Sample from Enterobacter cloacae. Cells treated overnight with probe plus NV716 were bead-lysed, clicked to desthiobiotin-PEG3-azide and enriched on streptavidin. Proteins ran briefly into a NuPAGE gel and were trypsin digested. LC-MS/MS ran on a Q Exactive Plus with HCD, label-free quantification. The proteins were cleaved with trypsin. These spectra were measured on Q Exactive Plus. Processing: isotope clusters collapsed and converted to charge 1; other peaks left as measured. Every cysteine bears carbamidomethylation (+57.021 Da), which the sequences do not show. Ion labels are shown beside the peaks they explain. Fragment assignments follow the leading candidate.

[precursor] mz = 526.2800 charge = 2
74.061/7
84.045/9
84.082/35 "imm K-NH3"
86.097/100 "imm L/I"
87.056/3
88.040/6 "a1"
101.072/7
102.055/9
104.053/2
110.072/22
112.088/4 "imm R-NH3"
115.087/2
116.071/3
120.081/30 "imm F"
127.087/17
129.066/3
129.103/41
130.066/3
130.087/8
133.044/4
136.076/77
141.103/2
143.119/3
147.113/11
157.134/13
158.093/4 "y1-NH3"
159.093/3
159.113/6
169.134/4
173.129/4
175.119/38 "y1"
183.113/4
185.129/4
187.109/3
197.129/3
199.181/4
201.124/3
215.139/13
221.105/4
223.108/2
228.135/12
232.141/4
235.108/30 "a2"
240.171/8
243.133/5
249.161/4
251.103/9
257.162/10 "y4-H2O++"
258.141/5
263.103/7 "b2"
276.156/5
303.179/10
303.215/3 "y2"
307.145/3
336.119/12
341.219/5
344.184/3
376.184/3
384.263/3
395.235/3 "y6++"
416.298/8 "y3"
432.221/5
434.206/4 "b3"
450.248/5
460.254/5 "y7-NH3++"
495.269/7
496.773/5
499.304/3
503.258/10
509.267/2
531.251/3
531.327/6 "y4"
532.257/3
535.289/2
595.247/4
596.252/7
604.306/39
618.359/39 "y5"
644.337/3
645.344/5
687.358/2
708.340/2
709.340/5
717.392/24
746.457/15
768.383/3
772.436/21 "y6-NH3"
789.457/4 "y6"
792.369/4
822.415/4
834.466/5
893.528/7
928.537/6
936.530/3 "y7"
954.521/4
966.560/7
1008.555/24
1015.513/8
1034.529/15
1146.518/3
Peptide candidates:
#1 DFK(carb)SDIKR: 0.45
#2 DFK(carb)SDLKR: 0.45
Mass alone cannot separate the I and L versions.
Observed mass: 1050.545 Da